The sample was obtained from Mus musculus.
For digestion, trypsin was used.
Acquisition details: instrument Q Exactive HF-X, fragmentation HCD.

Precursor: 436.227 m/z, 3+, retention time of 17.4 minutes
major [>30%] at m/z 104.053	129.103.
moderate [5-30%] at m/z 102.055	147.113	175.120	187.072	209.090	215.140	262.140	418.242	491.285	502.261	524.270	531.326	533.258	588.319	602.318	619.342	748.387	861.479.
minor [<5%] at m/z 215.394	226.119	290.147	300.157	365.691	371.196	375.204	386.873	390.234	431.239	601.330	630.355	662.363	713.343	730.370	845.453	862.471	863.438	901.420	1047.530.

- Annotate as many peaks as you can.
  147.11 = y1 +K, 262.14 = y2 +D, 390.23 = y3 +K, 491.29 = y4 +T, 619.34 = y5 +Q, 748.39 = y6 +E, 861.48 = y7 +L, 431.24 = y7 2+, 1047.53 = y9 +GE, 524.27 = y9 2+, 588.32 = y10 2+ +K, 129.10 = y1-H2O, 601.33 = y5-H2O, 602.32 = y5-NH3, 730.37 = y6-H2O, 365.69 = y6-H2O 2+, 300.16 = int GEL, 102.06 = Imm-E, 104.05 = Imm-M

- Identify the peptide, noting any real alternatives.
  MKGELEQTKDK
Certainty: 0.99
Also possible: n/a